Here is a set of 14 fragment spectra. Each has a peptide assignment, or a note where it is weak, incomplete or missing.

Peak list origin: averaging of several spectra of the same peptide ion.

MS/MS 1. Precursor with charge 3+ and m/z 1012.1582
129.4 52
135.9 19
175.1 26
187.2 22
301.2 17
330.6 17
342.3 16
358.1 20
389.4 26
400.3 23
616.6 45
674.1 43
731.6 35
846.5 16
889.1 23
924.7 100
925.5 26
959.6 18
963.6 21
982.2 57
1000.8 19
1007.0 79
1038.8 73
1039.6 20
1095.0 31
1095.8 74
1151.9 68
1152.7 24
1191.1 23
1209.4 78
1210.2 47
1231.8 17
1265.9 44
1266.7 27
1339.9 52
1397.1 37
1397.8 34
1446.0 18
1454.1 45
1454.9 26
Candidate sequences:
- KNDFLDLLLDAAEDDDNTAGLDRDTLR - secure
Calculated monoisotopic mass: 3033.4527 Da
Annotation: 175.1 y1 | 389.4 y3 | 330.6 y5++ | 1231.8 y11 | 674.1 y12++ | 731.6 y13++ | 889.1 y16++ | 924.7 y17++ | 982.2 y18++ | 1038.8 y19++ | 1095.0 y20++ | 1151.9 y21++ | 1209.4 y22++ | 1397.1 y25++ | 1454.1 y26++ | 358.1 b3 | 846.5 b7 | 963.6 y26-H2O+++ | 616.6 y11++ or y17+++ | 959.6 b8 or b17++ | 1265.9 y23++ or b23++

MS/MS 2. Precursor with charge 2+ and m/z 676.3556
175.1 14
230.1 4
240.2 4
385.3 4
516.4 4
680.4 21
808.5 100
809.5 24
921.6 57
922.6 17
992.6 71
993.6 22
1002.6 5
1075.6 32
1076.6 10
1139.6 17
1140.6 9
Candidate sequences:
- IVM[Oxidation]ALEGGYNLR - probable
Calculated monoisotopic mass: 1350.6966 Da
Annotation: 175.1 y1 | 808.5 y7 | 921.6 y8 | 992.6 y9 | 1139.6 y10 | 385.3 y3-NH3 | 516.4 a5 | 809.5 y7 M+1 | 922.6 y8 M+1 | 993.6 y9 M+1 | 1140.6 y10 M+1

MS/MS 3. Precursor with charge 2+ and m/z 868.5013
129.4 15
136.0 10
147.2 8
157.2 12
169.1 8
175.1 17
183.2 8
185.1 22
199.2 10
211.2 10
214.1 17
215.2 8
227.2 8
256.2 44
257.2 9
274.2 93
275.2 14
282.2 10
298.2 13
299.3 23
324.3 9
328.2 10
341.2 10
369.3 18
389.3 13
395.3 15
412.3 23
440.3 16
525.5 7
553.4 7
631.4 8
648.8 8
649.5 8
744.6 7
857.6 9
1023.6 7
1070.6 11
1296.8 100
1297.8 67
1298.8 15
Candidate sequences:
- LAAALPEGGVLLLEN[Deamidated]VR - secure
Calculated monoisotopic mass: 1734.9880 Da
Annotation: 175.1 y1 | 274.2 y2 | 389.3 y3 | 631.4 y5 | 744.6 y6 | 857.6 y7 | 1070.6 y10 | 1296.8 y12 | 648.8 y12++ | 185.1 b2 | 256.2 b3 | 440.3 b5 | 157.2 a2 | 299.3 a4 | 412.3 a5 | 1297.8 y12 M+1

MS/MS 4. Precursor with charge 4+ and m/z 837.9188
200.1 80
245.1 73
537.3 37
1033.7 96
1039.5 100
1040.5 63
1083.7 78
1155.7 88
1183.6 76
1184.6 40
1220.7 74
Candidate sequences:
- KVVNIDDPSAPFFAAQGGHDVPVVTYSFENK - uncertain
Annotation: 537.3 y4 | 1183.6 y10 | 1033.7 y19++ | 1155.7 y21++ | 1039.5 b10 | 1083.7 b21++ | 200.1 a2 | 1040.5 b10 M+1 | 1184.6 y10 M+1

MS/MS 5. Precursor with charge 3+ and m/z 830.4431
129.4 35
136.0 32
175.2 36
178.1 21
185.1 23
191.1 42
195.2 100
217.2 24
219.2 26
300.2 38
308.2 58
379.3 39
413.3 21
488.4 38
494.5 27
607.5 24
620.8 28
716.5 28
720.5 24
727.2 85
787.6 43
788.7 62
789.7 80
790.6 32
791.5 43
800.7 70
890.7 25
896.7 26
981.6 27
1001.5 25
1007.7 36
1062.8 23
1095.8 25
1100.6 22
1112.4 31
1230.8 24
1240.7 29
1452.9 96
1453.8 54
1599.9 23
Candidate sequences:
- GHIALDIAVFPN[Deamidated]GTTGHALDILSR - secure
Calculated monoisotopic mass: 2488.3074 Da
Annotation: 175.2 y1 | 488.4 y4 | 716.5 y6 | 787.6 y7 | 981.6 y9 | 1240.7 y12 | 620.8 y12++ | 1452.9 y14 | 727.2 y14++ | 1599.9 y15 | 800.7 y15++ | 195.2 b2 | 308.2 b3 | 379.3 b4 | 607.5 b6 | 720.5 b7 | 791.5 b8 | 890.7 b9 | 1001.5 b20++ | 178.1 b2-NH3 | 1453.8 y14 M+1

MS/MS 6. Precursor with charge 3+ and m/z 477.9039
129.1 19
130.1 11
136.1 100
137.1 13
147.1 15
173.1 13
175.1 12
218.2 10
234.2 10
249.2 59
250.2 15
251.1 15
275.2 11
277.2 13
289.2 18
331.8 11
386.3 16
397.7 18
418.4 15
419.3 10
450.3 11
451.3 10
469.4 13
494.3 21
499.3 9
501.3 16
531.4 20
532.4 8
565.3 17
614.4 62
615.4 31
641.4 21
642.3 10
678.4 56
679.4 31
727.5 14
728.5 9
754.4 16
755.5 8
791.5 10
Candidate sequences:
- IHDQM[Oxidation]IM[Oxidation]LEAAK - secure
Calculated monoisotopic mass: 1430.6898 Da
Annotation: 147.1 y1 | 218.2 y2 | 289.2 y3 | 418.4 y4 | 531.4 y5 | 678.4 y6 | 791.5 y7 | 251.1 b2 | 494.3 b4 | 641.4 b5 | 754.4 b6 | 532.4 y5 M+1 | 642.3 b5 M+1 | 679.4 y6 M+1 | 755.5 b6 M+1

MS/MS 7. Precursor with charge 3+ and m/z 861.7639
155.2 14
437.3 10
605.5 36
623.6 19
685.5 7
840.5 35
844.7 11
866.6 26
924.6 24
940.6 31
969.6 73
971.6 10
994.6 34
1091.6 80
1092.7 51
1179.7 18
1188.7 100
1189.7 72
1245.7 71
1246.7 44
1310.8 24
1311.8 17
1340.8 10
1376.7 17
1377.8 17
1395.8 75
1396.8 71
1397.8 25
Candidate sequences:
- FGGRPEPVQPAAMGPPAGNFGASATAK - probable
Calculated monoisotopic mass: 2582.2700 Da
Annotation: 605.5 y7 | 866.6 y9 | 994.6 y11 | 1091.6 y12 | 1188.7 y13 | 1245.7 y14 | 623.6 y14++ | 1376.7 y15 | 840.5 b8 | 1395.8 b14 | 940.6 a9 | 1179.7 a12 | 1310.8 a13 | 1092.7 y12 M+1 | 1189.7 y13 M+1 | 1246.7 y14 M+1 | 1396.8 b14 M+1

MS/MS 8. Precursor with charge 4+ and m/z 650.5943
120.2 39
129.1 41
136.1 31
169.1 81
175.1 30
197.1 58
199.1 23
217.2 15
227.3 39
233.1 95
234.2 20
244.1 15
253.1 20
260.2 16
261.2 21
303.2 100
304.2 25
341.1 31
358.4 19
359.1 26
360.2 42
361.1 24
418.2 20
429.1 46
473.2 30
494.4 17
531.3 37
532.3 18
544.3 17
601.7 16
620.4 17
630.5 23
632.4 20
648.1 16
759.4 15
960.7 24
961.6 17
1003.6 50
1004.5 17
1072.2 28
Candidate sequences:
- FIPVYLAQ[Deamidated]GILQHDPFEVLDQR - uncertain
- FIPVYLAQGILQ[Deamidated]HDPFEVLDQR - uncertain
Annotation, assuming the first: 175.1 y1 | 303.2 y2 | 418.2 y3 | 531.3 y4 | 630.5 y5 | 759.4 y6 | 1003.6 y8 | 1072.2 y18++ | 261.2 b2 | 620.4 b5 | 233.1 a2 | 120.2 immonium F | 136.1 immonium Y | 1004.5 y8 M+1

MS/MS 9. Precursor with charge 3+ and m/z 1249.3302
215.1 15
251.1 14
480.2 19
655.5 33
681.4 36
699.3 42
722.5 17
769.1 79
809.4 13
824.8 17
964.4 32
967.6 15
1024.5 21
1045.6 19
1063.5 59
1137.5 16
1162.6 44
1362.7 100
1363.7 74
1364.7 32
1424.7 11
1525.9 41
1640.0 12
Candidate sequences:
- HLM[Oxidation]LSTPPAVVFNLEIVTEIYPQLNTSLEGLYK - probable
Calculated monoisotopic mass: 3744.9688 Da
Annotation: 480.2 y4 | 722.5 y6 | 809.4 y7 | 1024.5 y9 | 1137.5 y10 | 1362.7 y12 | 1525.9 y13 | 251.1 b2 | 699.3 b6 | 964.4 b9 | 1063.5 b10 | 1162.6 b11 | 655.5 b12++ | 769.1 b14++ | 681.4 b6-H2O | 1045.6 b19-H2O++ | 1363.7 y12 M+1

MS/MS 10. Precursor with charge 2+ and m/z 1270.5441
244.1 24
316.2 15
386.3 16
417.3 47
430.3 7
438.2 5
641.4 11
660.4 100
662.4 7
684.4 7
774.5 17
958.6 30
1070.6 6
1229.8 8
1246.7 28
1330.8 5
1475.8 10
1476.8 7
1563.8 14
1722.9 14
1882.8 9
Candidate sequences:
- IDSVNEC[Carbamidomethyl]C[Carbamidomethyl]SQTC[Carbamidomethyl]QNAINEAAQK - probable
Calculated monoisotopic mass: 2539.0737 Da
Annotation: 417.3 y4 | 660.4 y6 | 958.6 y9 | 1246.7 y11 | 1475.8 y13 | 1722.9 y15 | 1882.8 y16 | 316.2 b3 | 1229.8 y11-NH3 | 1330.8 y12-NH3 | 641.4 b6-NH3 | 1476.8 y13 M+1

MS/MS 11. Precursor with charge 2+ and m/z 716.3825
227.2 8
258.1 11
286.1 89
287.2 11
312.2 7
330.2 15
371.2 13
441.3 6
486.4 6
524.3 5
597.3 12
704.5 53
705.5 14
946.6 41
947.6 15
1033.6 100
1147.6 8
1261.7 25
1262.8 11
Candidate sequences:
- GLDLSEIIVESEK - probable
Calculated monoisotopic mass: 1430.7504 Da
Annotation: 704.5 y6 | 946.6 y8 | 1033.6 y9 | 1261.7 y11 | 286.1 b3 | 486.4 b5 | 597.3 b6-H2O | 371.2 a4 | 258.1 a3 or y2-H2O | 705.5 y6 M+1 | 947.6 y8 M+1 | 1262.8 y11 M+1

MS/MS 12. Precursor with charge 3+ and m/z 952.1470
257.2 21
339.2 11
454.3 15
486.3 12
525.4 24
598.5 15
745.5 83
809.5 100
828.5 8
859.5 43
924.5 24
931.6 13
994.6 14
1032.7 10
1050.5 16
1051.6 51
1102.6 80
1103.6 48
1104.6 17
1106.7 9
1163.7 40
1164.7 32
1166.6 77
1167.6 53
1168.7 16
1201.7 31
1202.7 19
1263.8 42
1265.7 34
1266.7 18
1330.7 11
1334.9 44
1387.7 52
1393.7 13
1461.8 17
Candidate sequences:
- GVVLTHGGQVTNVAQQVDGANPNLYM[Oxidation]R - probable
Calculated monoisotopic mass: 2853.4192 Da
Annotation: 598.5 y4 | 809.5 y6 | 994.6 y8 | 1051.6 y9 | 1166.6 y10 | 1265.7 y11 | 1393.7 y12 | 525.4 b11++ | 1163.7 b12 | 1461.8 b15 | 1032.7 b11-NH3 | 1164.7 b12 M+1 | 1167.6 y10 M+1 | 1266.7 y11 M+1

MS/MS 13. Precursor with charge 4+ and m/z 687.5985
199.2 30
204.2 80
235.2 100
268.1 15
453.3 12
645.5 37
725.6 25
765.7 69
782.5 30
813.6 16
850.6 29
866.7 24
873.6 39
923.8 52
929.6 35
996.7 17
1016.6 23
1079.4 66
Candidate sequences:
- KLDPHFYDQSC[Carbamidomethyl]PHAQHIVASIVGK - probable
Calculated monoisotopic mass: 2746.3650 Da
Annotation: 204.2 y2 | 453.3 y13+++ | 866.7 y16++ | 1079.4 y19++ | 765.7 y20+++ | 1016.6 b8 | 813.6 b13++ | 725.6 b18+++ | 996.7 y18-H2O++ | 923.8 y9 or y17++

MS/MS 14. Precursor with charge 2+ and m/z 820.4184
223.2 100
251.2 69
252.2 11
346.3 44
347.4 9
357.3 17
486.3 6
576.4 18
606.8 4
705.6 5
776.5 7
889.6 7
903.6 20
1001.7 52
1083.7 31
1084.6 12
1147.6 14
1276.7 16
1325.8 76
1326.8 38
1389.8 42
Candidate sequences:
- HILEM[Oxidation]PPMTAQVTR - favoured
- HILEMPPM[Oxidation]TAQVTR - outside chance
Annotation, assuming the first: 903.6 y8 | 1147.6 y10 | 1276.7 y11 | 1389.8 y12 | 251.2 b2 | 357.3 y3-H2O | 486.3 y4-NH3 | 346.3 b3-H2O | 223.2 a2

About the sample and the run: The analysed material came from Zea mays. For these spectra the fragmentation method was HCD. Fragment masses are of low resolution, good to about 0.5 m/z.